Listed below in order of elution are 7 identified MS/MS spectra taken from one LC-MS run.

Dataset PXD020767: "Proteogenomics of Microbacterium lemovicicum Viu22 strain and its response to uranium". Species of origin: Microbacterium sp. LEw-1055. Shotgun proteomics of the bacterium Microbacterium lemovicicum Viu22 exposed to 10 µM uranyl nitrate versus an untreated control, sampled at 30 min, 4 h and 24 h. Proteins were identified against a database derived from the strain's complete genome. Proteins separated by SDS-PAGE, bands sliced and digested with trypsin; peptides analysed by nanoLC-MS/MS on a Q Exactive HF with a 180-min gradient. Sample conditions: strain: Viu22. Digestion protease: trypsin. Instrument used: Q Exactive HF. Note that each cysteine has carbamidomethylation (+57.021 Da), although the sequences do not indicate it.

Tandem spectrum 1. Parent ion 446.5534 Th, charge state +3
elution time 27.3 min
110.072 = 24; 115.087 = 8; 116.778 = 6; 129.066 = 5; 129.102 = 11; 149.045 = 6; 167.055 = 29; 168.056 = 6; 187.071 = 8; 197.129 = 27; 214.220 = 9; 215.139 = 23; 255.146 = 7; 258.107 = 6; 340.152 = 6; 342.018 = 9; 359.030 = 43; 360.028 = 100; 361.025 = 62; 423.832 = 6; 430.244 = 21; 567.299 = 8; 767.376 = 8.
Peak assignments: 430.244 -> y4, 567.299 -> y5, 767.376 -> y7, 255.146 -> y2-NH3, 340.152 -> b3-H2O, 215.139 -> a2, 258.107 -> int DAA, 110.072 -> Imm-H
Proposed peptide: ELDAAAEAHGTPR (prob. 0.90)
Modifications: none; Monoisotopic mass: 1336.6371 Da; Error: +0.9 ppm; Observed mass: 1336.638 Da

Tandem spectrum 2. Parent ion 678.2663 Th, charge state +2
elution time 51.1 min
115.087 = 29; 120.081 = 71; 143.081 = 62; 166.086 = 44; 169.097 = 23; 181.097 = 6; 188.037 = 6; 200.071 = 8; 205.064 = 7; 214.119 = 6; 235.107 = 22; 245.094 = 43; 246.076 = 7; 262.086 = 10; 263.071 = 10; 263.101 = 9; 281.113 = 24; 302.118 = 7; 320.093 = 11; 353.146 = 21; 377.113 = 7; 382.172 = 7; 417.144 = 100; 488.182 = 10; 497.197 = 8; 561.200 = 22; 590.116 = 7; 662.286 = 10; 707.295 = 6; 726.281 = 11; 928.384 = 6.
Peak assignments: 166.086 -> y1, 281.113 -> y2, 726.281 -> y7, 143.081 -> b2, 214.119 -> b3, 928.384 -> b11, 263.101 -> y2-H2O, 115.087 -> a2, 169.097 -> int AP, 205.064 -> int M[Oxidation]G, 245.094 -> int PM[Oxidation], 262.086 -> int GGM[Oxidation], 263.071 -> int M[Oxidation]D, 302.118 -> int PM[Oxidation]G, 320.093 -> int M[Oxidation]GD, 377.113 -> int GGM[Oxidation]D, 417.144 -> int PM[Oxidation]GD, 561.200 -> int PSGGM[Oxidation]D, 120.081 -> Imm-F
Proposed peptide: AAAPM[Oxidation]GDPSGGM[Oxidation]DF (prob. 0.90)
Modifications: oxidation on M5 and oxidation on M12; Monoisotopic mass: 1354.5170 Da; Error: +0.8 ppm; Observed mass: 1354.518 Da

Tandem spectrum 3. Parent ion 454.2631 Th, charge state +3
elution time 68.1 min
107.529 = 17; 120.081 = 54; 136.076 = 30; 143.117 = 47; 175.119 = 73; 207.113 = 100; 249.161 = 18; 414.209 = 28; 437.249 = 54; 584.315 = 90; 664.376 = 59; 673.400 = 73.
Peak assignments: 175.119 -> y1, 437.249 -> y3, 664.376 -> y6, 414.209 -> b4, 584.315 -> b6, 136.076 -> Imm-Y
Proposed peptide: RAGELGLGGLYVR (prob. 0.90)
Modifications: none; Monoisotopic mass: 1359.7623 Da; Error: +3.8 ppm; Observed mass: 1359.767 Da

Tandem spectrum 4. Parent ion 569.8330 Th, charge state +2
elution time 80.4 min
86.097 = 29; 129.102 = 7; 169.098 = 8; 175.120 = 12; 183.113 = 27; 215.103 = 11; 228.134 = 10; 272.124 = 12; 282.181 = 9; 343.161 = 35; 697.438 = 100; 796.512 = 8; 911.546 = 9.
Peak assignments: 175.120 -> y1, 697.438 -> y6, 796.512 -> y7, 911.546 -> y8, 228.134 -> b3, 343.161 -> b4, 169.098 -> int PA, 215.103 -> int VD, 272.124 -> int GVD, 282.181 -> int PAL, 86.097 -> Imm-L/I
Proposed peptide: AGVDVPALLQR (prob. 0.90)
Modifications: none; Monoisotopic mass: 1137.6506 Da; Error: +0.7 ppm; Observed mass: 1137.651 Da

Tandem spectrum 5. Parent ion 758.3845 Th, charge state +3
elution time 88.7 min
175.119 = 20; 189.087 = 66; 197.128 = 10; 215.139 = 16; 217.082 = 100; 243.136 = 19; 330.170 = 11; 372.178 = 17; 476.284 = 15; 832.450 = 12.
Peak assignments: 175.119 -> y1, 476.284 -> y4, 832.450 -> y7, 217.082 -> b2, 330.170 -> b3, 189.087 -> a2, 215.139 -> int EI-CO, 243.136 -> int EI, 372.178 -> int EIE
Proposed peptide: SEIEEIANNAVRDNLEVTTR (prob. 0.90)
Modifications: none; Monoisotopic mass: 2272.1295 Da; Error: +0.9 ppm; Observed mass: 2272.132 Da

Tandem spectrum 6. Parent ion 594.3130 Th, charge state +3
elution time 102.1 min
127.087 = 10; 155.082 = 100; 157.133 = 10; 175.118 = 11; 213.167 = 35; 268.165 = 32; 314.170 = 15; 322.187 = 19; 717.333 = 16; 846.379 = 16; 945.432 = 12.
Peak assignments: 175.118 -> y1, 322.187 -> y2, 717.333 -> y5, 846.379 -> y6, 945.432 -> y7, 268.165 -> int PGI, 314.170 -> int LAE
Proposed peptide: AAPGILAEIVEHEEFR (prob. 0.90)
Modifications: none; Monoisotopic mass: 1779.9155 Da; Error: +0.9 ppm; Observed mass: 1779.917 Da

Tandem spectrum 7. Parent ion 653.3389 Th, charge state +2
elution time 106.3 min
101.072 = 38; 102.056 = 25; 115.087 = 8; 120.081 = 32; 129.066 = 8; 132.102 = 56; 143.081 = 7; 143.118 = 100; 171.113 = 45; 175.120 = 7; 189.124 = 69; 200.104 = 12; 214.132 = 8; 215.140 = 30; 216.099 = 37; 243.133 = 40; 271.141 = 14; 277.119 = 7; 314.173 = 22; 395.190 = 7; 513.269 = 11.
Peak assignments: 132.102 -> y1, 189.124 -> y2, 243.133 -> b2, 314.173 -> b3, 513.269 -> b5, 171.113 -> y2-H2O, 215.140 -> a2, 115.087 -> int AA-CO, 143.081 -> int AA, 200.104 -> int AQ, 216.099 -> int SQ, 271.141 -> int AAQ, 277.119 -> int FE, 101.072 -> Imm-Q, 102.056 -> Imm-E, 120.081 -> Imm-F
Proposed peptide: LEAAQFESQLGI (prob. 0.90)
Modifications: none; Monoisotopic mass: 1304.6612 Da; Error: +1.5 ppm; Observed mass: 1304.663 Da